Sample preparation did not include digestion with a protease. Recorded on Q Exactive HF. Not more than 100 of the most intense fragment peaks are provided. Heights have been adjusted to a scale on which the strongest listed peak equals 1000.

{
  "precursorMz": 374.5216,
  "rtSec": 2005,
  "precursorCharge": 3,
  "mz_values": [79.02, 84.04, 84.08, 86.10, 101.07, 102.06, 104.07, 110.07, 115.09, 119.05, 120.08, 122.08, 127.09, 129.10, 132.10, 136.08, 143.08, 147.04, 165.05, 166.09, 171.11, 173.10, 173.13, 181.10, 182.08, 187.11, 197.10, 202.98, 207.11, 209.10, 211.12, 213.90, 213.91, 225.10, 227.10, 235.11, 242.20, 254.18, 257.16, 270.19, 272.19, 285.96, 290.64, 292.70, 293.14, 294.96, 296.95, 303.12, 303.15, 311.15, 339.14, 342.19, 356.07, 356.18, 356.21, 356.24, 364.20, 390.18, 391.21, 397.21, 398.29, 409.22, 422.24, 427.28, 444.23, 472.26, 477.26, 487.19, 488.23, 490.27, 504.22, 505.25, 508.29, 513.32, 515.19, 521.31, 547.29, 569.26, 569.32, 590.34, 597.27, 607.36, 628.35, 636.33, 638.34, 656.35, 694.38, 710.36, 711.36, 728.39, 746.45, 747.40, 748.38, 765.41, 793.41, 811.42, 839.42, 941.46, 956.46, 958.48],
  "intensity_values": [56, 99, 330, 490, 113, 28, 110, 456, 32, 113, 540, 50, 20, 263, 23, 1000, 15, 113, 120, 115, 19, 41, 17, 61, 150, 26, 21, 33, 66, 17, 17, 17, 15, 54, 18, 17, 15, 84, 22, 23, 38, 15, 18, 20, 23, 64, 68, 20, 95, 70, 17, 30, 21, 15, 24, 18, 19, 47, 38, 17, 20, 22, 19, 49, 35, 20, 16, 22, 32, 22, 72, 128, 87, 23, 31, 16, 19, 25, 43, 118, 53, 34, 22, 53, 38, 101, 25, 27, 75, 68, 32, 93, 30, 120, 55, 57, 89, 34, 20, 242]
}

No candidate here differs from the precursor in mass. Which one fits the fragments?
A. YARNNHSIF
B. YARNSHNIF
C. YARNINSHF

C, YARNINSHF.

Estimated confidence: confident
Peak identities:
- 86.10: Imm-L/I
- 110.07: Imm-H
- 120.08: Imm-F
- 136.08: Imm-Y
- 166.09: y1
- 197.10: int. SH-CO
- 207.11: a2
- 225.10: int. SH
- 235.11: b2
- 303.15: y2
- 339.14: int. NSH
- 342.19: int. ARN
- 390.18: y3
- 391.21: b3
- 444.23: y7++
- 477.26: a4
- 487.19: y4-NH3
- 488.23: b4-NH3
- 504.22: y4
- 505.25: b4
- 941.46: y8-NH3
- 958.48: y8